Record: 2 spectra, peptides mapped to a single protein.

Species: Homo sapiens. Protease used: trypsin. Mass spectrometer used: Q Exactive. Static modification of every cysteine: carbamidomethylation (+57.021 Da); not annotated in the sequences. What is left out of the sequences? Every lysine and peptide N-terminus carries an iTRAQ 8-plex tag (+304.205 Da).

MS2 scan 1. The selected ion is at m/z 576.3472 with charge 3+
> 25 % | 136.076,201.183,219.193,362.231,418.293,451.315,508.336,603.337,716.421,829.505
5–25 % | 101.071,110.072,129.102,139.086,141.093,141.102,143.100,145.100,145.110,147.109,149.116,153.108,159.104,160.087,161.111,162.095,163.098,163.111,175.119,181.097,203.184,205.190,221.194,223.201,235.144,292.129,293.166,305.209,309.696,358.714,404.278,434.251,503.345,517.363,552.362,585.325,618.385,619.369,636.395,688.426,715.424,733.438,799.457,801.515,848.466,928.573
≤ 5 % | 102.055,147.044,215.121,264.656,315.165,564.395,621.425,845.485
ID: GPSGLLVYQGK
Confidence: 0.99
Runners-up: -
Labelled peaks: 101.071 is imm Q | 136.076 is imm Y | 292.129 is internal-YQ | 305.209 is whole tag | 362.231 is b1+ | 451.315 is y1+ | 508.336 is y2+ | 585.325 is b4-H2O+ | 603.337 is b4+ | 618.385 is y3-H2O+ | 619.369 is y3-NH3+ | 636.395 is y3+ | 688.426 is a5+ | 716.421 is b5+ | 799.457 is y4+ | 801.515 is a6+ | 829.505 is b6+ | 928.573 is b7+

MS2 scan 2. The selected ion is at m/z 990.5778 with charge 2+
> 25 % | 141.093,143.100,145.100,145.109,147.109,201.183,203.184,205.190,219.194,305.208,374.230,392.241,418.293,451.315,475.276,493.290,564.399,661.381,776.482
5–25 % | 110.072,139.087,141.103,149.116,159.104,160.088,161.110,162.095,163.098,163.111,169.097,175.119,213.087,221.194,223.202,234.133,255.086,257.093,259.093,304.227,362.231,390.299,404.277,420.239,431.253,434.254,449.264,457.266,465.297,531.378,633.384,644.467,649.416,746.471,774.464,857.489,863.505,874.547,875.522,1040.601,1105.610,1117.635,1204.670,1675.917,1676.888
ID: STPAITLESPDIK
Confidence: 0.99
Runners-up: -
Labelled peaks: 392.241 is b1+ | 451.315 is y1+ | 457.266 is internal-ITLE | 465.297 is a2+ | 475.276 is b2-H2O+ | 493.290 is b2+ | 564.399 is y2+ | 633.384 is a4+ | 661.381 is b4+ | 746.471 is a5+ | 774.464 is b5+ | 776.482 is y4+ | 857.489 is b6-H2O+ | 863.505 is y5+ | 875.522 is b6+ | 1117.635 is b8+ | 1204.670 is b9+

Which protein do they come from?
NADH-cytochrome b5 reductase 3 (CYB5R3, P00387).

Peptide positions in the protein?
STPAITLESPDIK (30-42), GPSGLLVYQGK (144-154).

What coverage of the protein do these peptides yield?
They cover 24 of 301 residues (8%).